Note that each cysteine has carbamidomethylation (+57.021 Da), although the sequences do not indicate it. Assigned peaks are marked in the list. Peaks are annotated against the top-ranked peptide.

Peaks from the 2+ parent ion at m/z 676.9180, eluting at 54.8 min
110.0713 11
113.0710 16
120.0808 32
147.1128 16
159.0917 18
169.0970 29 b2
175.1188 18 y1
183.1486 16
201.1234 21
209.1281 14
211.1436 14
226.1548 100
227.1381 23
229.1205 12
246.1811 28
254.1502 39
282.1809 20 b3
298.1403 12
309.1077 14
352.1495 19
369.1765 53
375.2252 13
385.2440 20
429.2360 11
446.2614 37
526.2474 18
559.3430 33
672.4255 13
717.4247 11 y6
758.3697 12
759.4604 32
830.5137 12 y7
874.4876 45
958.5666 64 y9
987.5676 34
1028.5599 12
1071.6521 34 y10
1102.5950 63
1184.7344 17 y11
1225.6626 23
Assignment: APLLGALQTLLSR - firm, 99%
PTMs: none; Molecular formula: C61H109N17O17; Calculated monoisotopic mass: 1351.8187 Da; Precursor error: +2.0 ppm; Intensity explained: 20%; Bond coverage: 6 of 12; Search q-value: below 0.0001; Source protein: BCL2 like 13 (BCL2L13, A0AAA9SC71); Measured neutral mass: 1351.821 Da

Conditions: The biological source of the sample is Bos taurus. Sample conditions: strain: Holstein; material: rumen epithelium. Digestion: trypsin. Instrument: Q Exactive HF, HCD.